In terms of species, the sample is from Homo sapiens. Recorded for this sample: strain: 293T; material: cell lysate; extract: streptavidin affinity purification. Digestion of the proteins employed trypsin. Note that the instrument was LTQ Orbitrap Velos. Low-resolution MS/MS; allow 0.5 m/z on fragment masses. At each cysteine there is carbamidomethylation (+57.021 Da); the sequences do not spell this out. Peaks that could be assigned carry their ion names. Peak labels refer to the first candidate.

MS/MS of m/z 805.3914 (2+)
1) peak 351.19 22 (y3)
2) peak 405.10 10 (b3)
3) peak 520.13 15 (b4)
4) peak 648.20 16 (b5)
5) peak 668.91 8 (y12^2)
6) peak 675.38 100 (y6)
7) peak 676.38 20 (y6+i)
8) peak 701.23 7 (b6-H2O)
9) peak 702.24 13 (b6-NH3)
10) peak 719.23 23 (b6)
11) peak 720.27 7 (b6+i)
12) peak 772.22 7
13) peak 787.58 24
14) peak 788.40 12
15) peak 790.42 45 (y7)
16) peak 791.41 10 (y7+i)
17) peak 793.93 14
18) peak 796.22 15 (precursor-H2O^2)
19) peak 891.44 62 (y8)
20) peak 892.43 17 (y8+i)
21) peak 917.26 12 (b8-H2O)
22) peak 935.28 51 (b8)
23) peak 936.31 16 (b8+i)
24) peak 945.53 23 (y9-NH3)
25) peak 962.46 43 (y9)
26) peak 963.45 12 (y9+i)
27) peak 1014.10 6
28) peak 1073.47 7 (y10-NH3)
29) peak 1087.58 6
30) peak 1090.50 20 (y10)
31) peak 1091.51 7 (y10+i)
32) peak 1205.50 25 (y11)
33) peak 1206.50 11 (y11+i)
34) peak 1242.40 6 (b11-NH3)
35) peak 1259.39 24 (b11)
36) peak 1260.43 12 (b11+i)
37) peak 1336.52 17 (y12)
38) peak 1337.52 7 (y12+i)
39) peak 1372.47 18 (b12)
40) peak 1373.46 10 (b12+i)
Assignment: CLMDQATDPNILGR(+6)
Certainty: very high
Next best: n/a
Mods: a heavy SILAC label on R14 | Elemental formula: C59[13C]6H110N20O23S2 | Monoisotopic mass: 1608.7695 Da | Explained intensity: 91% | Bonds covered: 9 of 13 | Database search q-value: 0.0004 | Taxon: Homo sapiens | Observed mass: 1608.768 Da | Order taken from the database: C1-L2, P9-I11, G13-R14